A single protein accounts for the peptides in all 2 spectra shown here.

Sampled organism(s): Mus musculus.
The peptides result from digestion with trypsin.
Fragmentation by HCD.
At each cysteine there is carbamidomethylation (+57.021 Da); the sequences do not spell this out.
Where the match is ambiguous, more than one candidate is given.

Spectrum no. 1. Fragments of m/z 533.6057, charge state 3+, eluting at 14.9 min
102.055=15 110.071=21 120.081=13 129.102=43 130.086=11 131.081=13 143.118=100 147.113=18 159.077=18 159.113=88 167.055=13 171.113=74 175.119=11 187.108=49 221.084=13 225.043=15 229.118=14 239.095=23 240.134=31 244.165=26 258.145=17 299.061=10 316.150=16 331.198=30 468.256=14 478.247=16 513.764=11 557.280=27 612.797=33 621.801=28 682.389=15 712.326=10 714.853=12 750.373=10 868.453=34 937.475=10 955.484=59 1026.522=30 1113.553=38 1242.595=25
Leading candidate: VASVESASGETLHSPK [high, 99%]
Identified fragments: y1 = 147.113, y2 = 244.165, y3 = 331.198, y4 = 468.256, y6 = 682.389, y8 = 868.453, y9 = 955.484, y9^2 = 478.247, y10 = 1026.522, y10^2 = 513.764, y11 = 1113.553, y11^2 = 557.280, y12 = 1242.595, y12^2 = 621.801, y14^2 = 714.853, y15^2 = 750.373, b2 = 171.113, b3 = 258.145, y1-H2O = 129.102, y1-NH3 = 130.086, y9-H2O = 937.475, y12-H2O^2 = 612.797, b3-H2O = 240.134, a2 = 143.118, int(AS-CO) = 131.081, int(AS) = 159.077, int(SV-CO) = 159.113, int(SV) = 187.108, int(VE) = 229.118, int(SVE) = 316.150, immonium E = 102.055, immonium H = 110.071

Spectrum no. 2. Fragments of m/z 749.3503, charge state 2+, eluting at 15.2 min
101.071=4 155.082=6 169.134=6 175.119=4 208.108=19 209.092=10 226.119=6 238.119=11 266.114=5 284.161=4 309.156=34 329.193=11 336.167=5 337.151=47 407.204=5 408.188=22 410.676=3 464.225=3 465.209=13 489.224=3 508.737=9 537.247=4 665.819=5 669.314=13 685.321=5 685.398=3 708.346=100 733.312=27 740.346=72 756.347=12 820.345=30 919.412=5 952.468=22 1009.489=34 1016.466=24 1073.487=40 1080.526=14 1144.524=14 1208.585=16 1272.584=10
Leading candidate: QPGAAGPVSPM(+15.99)CPGR [fairly high, 90%] / QPGAAGPVSP(+15.99)MCPGR [very low, 5%]
Same sequence; the site is what is uncertain.
Identified fragments, taking the likeliest candidate: y1 = 175.119, y3 = 329.193, y4 = 489.224, y6 = 733.312, y7 = 820.345, y7^2 = 410.676, y8 = 919.412, y9 = 1016.466, y9^2 = 508.737, y10 = 1073.487, y10^2 = 537.247, y11 = 1144.524, y13 = 1272.584, y14^2 = 685.321, b2 = 226.119, y6-CH4SO = 669.314, y7-CH4SO = 756.347, y9-CH4SO = 952.468, y10-CH4SO = 1009.489, y11-CH4SO = 1080.526, y13-CH4SO = 1208.585, b2-H2O = 208.108, b2-NH3 = 209.092, b3-NH3 = 266.114, b4-H2O = 336.167, b4-NH3 = 337.151, b5-H2O = 407.204, b5-NH3 = 408.188, b6-H2O = 464.225, b6-NH3 = 465.209, a1 = 101.071, precursor-H2O^2 = 740.346, int(PG) = 155.082, int(PVS) = 284.161

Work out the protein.
Alpha-2-HS-glycoprotein (Ahsg, P29699).

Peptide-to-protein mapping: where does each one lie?
VASVESASGETLHSPK (307-322), QPGAAGPVSPMCPGR (325-339).

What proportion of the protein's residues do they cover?
They cover 31 of 345 residues (9%).